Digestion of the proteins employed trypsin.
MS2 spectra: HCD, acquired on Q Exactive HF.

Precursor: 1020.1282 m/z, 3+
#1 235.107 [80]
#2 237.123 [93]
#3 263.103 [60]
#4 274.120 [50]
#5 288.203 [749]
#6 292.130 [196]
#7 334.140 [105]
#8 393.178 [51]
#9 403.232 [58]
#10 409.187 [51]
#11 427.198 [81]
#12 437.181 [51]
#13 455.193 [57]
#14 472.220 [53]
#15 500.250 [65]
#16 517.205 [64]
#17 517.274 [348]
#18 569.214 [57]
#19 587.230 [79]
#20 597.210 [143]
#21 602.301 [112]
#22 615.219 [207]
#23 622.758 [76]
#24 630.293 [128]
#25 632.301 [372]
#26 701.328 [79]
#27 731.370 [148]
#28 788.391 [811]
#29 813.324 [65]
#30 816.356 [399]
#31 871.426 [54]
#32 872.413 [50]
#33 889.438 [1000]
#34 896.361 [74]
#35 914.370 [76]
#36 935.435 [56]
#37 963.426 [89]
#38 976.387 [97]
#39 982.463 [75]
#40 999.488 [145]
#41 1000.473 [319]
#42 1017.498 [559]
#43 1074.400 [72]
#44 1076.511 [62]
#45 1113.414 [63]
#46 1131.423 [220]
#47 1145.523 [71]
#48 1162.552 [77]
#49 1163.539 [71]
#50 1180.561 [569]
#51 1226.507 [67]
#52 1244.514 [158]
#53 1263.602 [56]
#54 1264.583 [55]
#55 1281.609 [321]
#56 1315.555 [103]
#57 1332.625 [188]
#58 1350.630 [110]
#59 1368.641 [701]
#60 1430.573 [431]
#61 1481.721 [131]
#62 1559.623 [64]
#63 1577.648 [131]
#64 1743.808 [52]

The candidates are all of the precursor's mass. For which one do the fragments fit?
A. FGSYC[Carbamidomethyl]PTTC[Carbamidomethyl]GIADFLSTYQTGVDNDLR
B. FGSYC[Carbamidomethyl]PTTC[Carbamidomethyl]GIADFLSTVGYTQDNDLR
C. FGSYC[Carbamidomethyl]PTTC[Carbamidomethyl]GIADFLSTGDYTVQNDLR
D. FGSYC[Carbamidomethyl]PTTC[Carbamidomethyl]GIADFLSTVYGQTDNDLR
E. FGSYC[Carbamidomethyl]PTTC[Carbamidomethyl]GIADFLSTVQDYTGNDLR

Option A.

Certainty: 99%
Annotation:
288.20 → y2
403.23 → y3
517.27 → y4
632.30 → y5
731.37 → y6
788.39 → y7
889.44 → y8
1017.50 → y9
1180.56 → y10
1281.61 → y11
1368.64 → y12
1481.72 → y13
1743.81 → y15
872.41 → y15²⁺
292.13 → b3
455.19 → b4
615.22 → b5
813.32 → b7
914.37 → b8
1074.40 → b9
1131.42 → b10
1244.51 → b11
1315.56 → b12
1430.57 → b13
1577.65 → b14
500.25 → y4-NH3
871.43 → y8-H2O
999.49 → y9-H2O
1000.47 → y9-NH3
1162.55 → y10-H2O
1163.54 → y10-NH3
1263.60 → y11-H2O
1264.58 → y11-NH3
1350.63 → y12-H2O
274.12 → b3-H2O
437.18 → b4-H2O
597.21 → b5-H2O
896.36 → b8-H2O
1113.41 → b10-H2O
1226.51 → b11-H2O
1559.62 → b14-H2O
427.20 → a4
587.23 → a5
235.11 → int. DF-CO
263.10 → int. DF
334.14 → int. ADF
393.18 → int. TYQ
517.21 → int. PTTC[Carbamidomethyl]G
630.29 → int. PTTC[Carbamidomethyl]GI